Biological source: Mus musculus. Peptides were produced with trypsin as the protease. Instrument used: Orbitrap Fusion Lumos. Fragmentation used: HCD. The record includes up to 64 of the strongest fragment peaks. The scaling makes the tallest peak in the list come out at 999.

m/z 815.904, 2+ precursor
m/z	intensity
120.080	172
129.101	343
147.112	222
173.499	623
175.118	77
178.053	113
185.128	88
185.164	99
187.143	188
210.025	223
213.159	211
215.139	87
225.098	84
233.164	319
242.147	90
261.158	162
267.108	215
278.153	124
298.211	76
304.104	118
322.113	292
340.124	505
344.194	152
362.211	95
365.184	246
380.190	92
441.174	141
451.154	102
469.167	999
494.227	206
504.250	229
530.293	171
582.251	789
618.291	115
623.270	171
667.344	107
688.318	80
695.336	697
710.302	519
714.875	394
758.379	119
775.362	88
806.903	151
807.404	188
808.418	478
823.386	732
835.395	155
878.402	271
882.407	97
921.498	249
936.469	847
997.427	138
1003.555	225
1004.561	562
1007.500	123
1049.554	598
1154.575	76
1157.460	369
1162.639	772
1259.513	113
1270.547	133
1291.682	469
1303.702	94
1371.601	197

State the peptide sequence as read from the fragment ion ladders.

Precursor (2+) at m/z 815.904: neutral mass 1629.793 Da.

y ions in order from the C-terminus, measured from water plus a proton (19.018):
y1 147.112: +128.094 = K
y2 278.153: +131.041 = M
y3 365.184: +87.031 = S
y4 494.227: +129.043 = E
y5 623.270: +129.043 = E
y6 710.302: +87.032 = S
y7 823.386: +113.084 = L/I
y8 936.469: +113.083 = L/I
y9 1049.554: +113.085 = L/I
y10 1162.639: +113.085 = L/I
y11 1291.682: +129.043 = E
MH+ - last y ion: 339.12 = a stretch of undetermined residues

Reading from the N-terminal end, the b series starts at a proton (1.007):
b? 340.124: +339.117 = a stretch of undetermined residues
b? 469.167: +129.043 = E
b? 582.251: +113.084 = L/I
b? 695.336: +113.085 = L/I
b? 808.418: +113.082 = L/I
b? 921.498: +113.080 = L/I

Together the steps give <gap 339.117>ELLLLSEESMK, with each open stretch written as its mass. Each L may be isoleucine.

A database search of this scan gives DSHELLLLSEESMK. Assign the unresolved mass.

The gap of 339.117 is DSH, calculated 339.118.
Whole peptide: calculated 1629.792 Da, measured 1629.793.

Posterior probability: 99%
Peak labels: y1-H2O 129.101, y1 147.112, SH internal 225.098, HE internal 267.108, y2 278.153, b3-H2O 322.113, b3 340.124, y3 365.184, HEL internal 380.190, a4 441.174, b4-H2O 451.154, b4 469.167, y4 494.227, b5 582.251, y5 623.270, a6 667.344, b6 695.336, y6 710.302, y12++ 714.875, precursor-H2O++ 806.903, precursor-H2O++ iso1 807.404, b7 808.418, y7 823.386, b8 921.498, y8 936.469, y9 1049.554, y10 1162.639, y11 1291.682